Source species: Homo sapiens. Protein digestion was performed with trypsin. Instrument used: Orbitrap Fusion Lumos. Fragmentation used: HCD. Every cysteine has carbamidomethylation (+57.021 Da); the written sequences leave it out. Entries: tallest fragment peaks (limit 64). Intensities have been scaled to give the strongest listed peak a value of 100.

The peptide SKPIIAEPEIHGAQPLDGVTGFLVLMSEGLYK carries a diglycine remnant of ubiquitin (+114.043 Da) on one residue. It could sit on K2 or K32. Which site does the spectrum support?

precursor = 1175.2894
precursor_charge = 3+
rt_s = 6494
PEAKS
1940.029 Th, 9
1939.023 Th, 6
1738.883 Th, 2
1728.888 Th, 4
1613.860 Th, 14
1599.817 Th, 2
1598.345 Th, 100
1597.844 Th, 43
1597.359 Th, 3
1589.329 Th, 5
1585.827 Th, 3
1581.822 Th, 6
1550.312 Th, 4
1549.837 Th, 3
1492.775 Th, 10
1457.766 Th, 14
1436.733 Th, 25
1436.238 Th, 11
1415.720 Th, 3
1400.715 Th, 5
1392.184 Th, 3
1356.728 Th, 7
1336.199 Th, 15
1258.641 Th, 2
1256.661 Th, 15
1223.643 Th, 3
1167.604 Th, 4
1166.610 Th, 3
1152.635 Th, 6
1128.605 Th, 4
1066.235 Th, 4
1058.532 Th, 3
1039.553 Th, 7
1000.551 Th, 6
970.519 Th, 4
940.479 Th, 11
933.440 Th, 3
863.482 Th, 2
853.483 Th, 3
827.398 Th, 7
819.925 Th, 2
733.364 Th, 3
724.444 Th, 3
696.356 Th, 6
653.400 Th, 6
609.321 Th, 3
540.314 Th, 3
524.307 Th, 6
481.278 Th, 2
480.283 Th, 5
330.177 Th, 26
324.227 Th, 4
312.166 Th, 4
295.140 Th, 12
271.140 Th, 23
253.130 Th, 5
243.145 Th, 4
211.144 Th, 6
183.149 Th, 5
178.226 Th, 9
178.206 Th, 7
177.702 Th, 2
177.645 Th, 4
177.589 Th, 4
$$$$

Site = K2; peptide = SK[+114.0429]PIIAEPEIHGAQPLDGVTGFLVLMSEGLYK. ion(s): b2 at 330.177, b13 at 1457.766 and y15 at 1613.860 | fits: K2 | does not fit: K32.

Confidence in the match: very strong, 99%
Peaks accounted for: 183.149 -> PI-CO internal; 211.144 -> PI internal; 312.166 -> b2-H2O; 324.227 -> PII internal; 330.177 -> b2; 480.283 -> y4; 524.307 -> PIIAE internal; 540.314 -> b4; 609.321 -> y5; 653.400 -> b5; 696.356 -> y6; 724.444 -> b6; 827.398 -> y7; 853.483 -> b7; 940.479 -> y8; 1039.553 -> y9; 1152.635 -> y10; 1166.610 -> y22++; 1336.199 -> y25++; 1356.728 -> y12; 1392.184 -> y26-NH3++; 1400.715 -> y26++; 1436.238 -> y27++; 1436.733 -> y27++ 13C; 1457.766 -> b13; 1492.775 -> y28++; 1585.827 -> b14; 1589.329 -> y30-NH3++; 1597.844 -> y30++; 1598.345 -> y30++ 13C; 1613.860 -> y15; 1728.888 -> y16; 1939.023 -> y18; 1940.029 -> y18 13C